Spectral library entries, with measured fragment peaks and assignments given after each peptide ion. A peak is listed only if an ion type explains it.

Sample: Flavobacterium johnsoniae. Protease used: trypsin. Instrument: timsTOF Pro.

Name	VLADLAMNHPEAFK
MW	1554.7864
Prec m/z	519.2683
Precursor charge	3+
294.182:6 (y2);
298.139:2 (internal PEA);
300.155:13 (internal LAD);
365.217:7 (y3);
371.194:9 (internal ADLA);
399.220:2 (b4);
494.264:3 (y4);
573.307:2 (y5-H2O);
591.315:48 (y5);
628.296:3 (y11-NH3++);
710.357:10 (y6-H2O);
825.392:2 (y7-NH3);
842.420:34 (y7);
955.453:6 (y8-H2O);
956.432:5 (y8-NH3);
973.457:44 (y8);
1027.475:7 (y9-NH3);
1044.500:64 (y9);
1140.557:7 (y10-NH3);
1157.585:48 (y10);
1272.612:44 (y11);
1326.617:16 (y12-NH3);
1343.646:100 (y12)
Assignment confidence: 0.99

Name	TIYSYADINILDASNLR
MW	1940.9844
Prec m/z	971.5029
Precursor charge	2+
378.202:24 (b3);
465.232:23 (b4);
489.281:20 (y4);
560.309:13 (y5);
610.289:47 (b5-H2O);
675.342:52 (y6);
681.331:22 (b6-H2O);
788.431:100 (y7);
814.363:17 (b7);
901.507:18 (y8);
927.444:18 (b8);
1015.551:88 (y9);
1023.473:13 (b9-H2O);
1154.588:10 (b10);
1314.688:23 (y12);
1727.855:85 (y15)
Assignment confidence: 0.99